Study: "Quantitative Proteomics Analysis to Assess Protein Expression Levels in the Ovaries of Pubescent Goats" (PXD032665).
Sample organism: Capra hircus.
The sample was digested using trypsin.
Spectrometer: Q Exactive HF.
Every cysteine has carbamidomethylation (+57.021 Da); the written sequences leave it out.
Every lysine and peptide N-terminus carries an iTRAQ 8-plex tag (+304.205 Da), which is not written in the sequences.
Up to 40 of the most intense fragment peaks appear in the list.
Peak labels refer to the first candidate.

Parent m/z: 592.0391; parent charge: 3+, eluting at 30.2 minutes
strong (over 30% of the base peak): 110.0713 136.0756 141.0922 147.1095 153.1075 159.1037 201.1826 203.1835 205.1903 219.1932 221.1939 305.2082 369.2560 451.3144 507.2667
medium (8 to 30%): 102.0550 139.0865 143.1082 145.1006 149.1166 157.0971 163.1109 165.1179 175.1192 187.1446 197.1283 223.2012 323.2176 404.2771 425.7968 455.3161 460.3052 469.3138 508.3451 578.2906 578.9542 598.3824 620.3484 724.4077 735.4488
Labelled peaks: 451.3144 [y1]; 724.4077 [y4]; 369.2560 [b1 2+]; 425.7968 [b2 2+]; 469.3138 [b3 2+]; 620.3484 [y3-NH3]; 460.3052 [b3-H2O 2+]; 102.0550 [imm(E)]; 305.2082 [intact tag]
Rank 1: KLSLSEGK, 99%
PTMs: only the fixed ones
Molecular formula: C58[13C]21H140N19[15N]3O22
Mass error: -9.8 ppm
Share of listed intensity explained: 19%
Bonds covered: 5 of 7
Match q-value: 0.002
Protein match: Cytokine-like nuclear factor N-PAC (GLYR1, A0A8C2QY60)
Location: 128-135
Measured neutral mass: 1773.095 Da
Order not shown by the fragments: S5-G7